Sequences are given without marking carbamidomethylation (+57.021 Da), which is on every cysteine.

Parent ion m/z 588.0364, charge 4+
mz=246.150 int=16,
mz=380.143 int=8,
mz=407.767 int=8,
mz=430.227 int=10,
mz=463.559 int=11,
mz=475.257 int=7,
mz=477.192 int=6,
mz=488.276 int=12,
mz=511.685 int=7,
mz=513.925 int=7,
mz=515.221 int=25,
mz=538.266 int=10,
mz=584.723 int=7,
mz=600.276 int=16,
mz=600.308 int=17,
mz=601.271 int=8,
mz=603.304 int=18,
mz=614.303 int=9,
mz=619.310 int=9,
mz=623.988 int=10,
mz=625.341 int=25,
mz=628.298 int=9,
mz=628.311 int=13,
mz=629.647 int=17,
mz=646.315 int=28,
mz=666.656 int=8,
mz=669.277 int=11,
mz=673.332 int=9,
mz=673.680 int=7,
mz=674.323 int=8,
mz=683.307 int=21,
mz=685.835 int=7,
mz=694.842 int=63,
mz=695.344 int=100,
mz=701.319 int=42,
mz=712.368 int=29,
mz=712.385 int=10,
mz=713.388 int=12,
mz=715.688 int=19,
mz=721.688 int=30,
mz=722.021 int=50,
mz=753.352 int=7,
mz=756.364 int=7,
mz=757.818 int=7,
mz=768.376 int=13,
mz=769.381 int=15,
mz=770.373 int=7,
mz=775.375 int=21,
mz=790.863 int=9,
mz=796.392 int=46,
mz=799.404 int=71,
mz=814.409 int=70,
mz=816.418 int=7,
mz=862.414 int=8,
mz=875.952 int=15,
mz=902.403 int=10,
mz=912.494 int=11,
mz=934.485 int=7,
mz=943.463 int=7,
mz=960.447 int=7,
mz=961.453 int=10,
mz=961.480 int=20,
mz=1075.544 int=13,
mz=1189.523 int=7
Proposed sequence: SVFEHTIFPSEYLSSHLEAR [firm, 99%]
Mods: none
Explained intensity: 66%
Cleavages seen: 13 of 19
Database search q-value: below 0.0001
Measured neutral mass: 2348.116 Da
Specificity: one end was not made by the enzyme
Peak annotations:
* 695.34 = y6-NH3
* 799.40 = y7
* 814.41 = b7
* 694.84 = y12 2+
* 722.02 = y18 3+ isotope
* 796.39 = b7-H2O
* 701.32 = b6
* 721.69 = y18 3+
* 712.37 = y6
* 646.32 = y11 2+
* 515.22 = internal FEHT
* 625.34 = y5
* 683.31 = b6-H2O
* 961.48 = b8
* 629.65 = y16 3+
* 600.28 = b5
* 1075.54 = y9
* 768.38 = y13 2+
* 488.28 = y4
* 463.56 = y12 3+
* 912.49 = y8
* 673.33 = a6
* 380.14 = internal SEY
* 943.46 = b8-H2O
* 685.84 = y12-H2O 2+
* 816.42 = y14-NH3 2+

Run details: The sample under study is from Homo sapiens. Conditions of this sample: material: esophagogastric junction tissue. Digest: trypsin. Analysis was carried out on autoflex.